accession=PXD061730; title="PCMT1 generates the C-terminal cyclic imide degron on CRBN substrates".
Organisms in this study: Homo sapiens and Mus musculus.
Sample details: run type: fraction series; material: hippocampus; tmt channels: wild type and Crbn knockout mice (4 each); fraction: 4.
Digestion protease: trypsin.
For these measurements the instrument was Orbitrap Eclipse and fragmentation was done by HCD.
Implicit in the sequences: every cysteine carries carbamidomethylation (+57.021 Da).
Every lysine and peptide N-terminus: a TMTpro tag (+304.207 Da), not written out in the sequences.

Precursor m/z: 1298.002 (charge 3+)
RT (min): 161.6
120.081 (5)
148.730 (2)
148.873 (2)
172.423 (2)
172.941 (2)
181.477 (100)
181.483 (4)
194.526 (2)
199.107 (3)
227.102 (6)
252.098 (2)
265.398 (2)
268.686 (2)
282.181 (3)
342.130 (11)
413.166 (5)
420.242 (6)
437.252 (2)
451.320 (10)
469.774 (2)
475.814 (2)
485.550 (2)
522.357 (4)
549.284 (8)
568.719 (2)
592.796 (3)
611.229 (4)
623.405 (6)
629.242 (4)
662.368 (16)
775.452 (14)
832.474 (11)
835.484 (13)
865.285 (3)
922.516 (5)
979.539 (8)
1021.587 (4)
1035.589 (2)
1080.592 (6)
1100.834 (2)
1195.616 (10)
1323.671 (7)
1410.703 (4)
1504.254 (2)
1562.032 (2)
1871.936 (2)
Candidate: DELLGFTDQSFSPEDAESLSVLSVVSPDTAK (confidence 99%)
Modifications: only the fixed ones
Elemental formula: C159[13C]14H273N35[15N]4O61
Theoretical neutral mass: 3890.9810 Da
Intensity explained: 52%
Protein: Microtubule-associated protein 1A (Map1a, Q9QYR6)
Residues: 1122-1152
Protein's organism: Mus musculus
Neutral mass: 3890.984 Da
Matched peaks:
120.081 → imm. F
199.107 → int PE-CO
227.102 → int PE
342.130 → int PED
413.166 → int PEDA
420.242 → b1
451.320 → y1
522.357 → y2
549.284 → b2
623.405 → y3
629.242 → int PEDAES
662.368 → b3
775.452 → b4
832.474 → b5
835.484 → y5
922.516 → y6
979.539 → b6
1021.587 → y7
1080.592 → b7
1195.616 → b8
1323.671 → b9
1410.703 → b10